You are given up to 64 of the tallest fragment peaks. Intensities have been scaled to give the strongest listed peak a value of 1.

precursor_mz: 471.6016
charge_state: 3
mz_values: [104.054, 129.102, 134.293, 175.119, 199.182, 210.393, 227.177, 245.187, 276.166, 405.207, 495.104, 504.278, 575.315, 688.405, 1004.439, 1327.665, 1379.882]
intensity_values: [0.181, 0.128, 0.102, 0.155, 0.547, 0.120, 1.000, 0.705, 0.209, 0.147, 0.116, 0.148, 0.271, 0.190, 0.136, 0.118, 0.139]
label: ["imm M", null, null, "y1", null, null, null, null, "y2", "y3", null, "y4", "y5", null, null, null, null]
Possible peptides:
1. LGGIPMGVIAVETR, fairly confident, 90%
PTMs: none
Monoisotopic mass: 1411.7857 Da
Intensity explained: 25%
Protein's organism: Sordaria macrospora
Observed mass: 1411.783 Da
Residues whose order the peaks leave open: L1-I9

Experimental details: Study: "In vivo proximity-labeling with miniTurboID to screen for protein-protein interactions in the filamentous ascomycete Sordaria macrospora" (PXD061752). In terms of species, the sample is from Sordaria macrospora. Sample details: material: mycelium, biotin affinity-enriched proteins; medium: Biomalt maize medium. The protease used was trypsin. Measurements were performed with Q Exactive HF as the instrument. The peak lists were processed by MaxQuant, which moves fragments of known charge to their 1+ m/z.